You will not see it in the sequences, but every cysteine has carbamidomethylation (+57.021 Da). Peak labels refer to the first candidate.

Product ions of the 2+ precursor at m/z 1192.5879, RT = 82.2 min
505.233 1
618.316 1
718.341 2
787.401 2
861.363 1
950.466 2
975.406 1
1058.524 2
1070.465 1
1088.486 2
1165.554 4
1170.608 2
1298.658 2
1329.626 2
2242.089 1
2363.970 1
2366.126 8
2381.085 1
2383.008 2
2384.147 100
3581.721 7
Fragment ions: y6+ (787.401); y7+ (950.466); y9+ (1165.554); y19+ (2242.089); b7+ (718.341)
Candidates, best first:
* AATIM(+15.99)DVTTSLVSQYQDQLQR (0.90)
Mods: oxidation on M5
Chemical formula: C100H166N28O37S
Calculated monoisotopic mass: 2383.1689 Da
Backbone bonds with an ion: 5 of 20
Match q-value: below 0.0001
Measured neutral mass: 2383.161 Da
Another precursor seems to contribute: GEALTEEMNIQLPENVIDGSAR (2+), giving y5+ (505.233); y6+ (618.316); b8+ (861.363); b9+ (975.406); b10+ (1088.486); y11+ (1170.608); y12+ (1298.658); b12+ (1329.626)

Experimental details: Digestion of the proteins employed trypsin. The peptides were measured on timsTOF Pro.